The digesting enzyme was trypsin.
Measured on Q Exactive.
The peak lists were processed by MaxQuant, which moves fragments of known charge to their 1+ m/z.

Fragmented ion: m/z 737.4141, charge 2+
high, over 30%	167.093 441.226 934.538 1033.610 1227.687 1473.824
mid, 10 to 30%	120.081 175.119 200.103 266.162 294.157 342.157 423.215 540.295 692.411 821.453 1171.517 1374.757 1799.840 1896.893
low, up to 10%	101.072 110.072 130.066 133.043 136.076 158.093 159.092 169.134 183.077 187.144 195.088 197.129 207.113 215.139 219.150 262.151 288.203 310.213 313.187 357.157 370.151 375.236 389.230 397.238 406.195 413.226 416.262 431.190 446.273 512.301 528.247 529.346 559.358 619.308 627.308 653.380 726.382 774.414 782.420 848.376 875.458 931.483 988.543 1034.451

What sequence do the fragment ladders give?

Precursor m/z = 737.4141, charge = 2+, neutral mass = 1472.814 Da.

Series: y; read from: C-terminus; start: water plus a proton (19.018):
y1 175.119: +156.101 = R
y2 288.203: +113.084 = L/I
y3 416.262: +128.059 = Q
y4 529.346: +113.084 = L/I
y5 692.411: +163.065 = Y
y6 821.453: +129.042 = E
y7 934.538: +113.085 = L/I
y8 1033.610: +99.072 = V
y9 1227.687: +194.077 = H(+57.02)
y10 1374.757: +147.070 = F
Beyond the last y ion, up to the whole peptide (MH+): 99.06 = V

Reading from the N-terminal end, the b series starts at a proton (1.007):
b? 441.226: +440.219 = a gap that this step does not resolve
b? 540.295: +99.069 = V
b? 653.380: +113.085 = L/I
b? 782.420: +129.040 = E

Peptide matched to the spectrum: VFH(+57.02)VLEYLQLR, computed mass 1472.814 Da. The ladders do not distinguish L from I.

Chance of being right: 0.90
Fragment assignments:
101.072  immonium Q
110.072  immonium H
120.081  immonium F
136.076  immonium Y
158.093  y1-NH3+
175.119  y1+
219.150  a2+
266.162  int(H(+57.02)V-CO)
288.203  y2+
294.157  int(H(+57.02)V)
342.157  int(FH(+57.02))
406.195  int(LEY)
413.226  a3+
416.262  y3+
423.215  b3-H2O+
441.226  b3+
512.301  a4+
529.346  y4+
540.295  b4+
653.380  b5+
692.411  y5+
782.420  b6+
821.453  y6+
934.538  y7+
1033.610  y8+
1227.687  y9+
1374.757  y10+
1473.824  prec+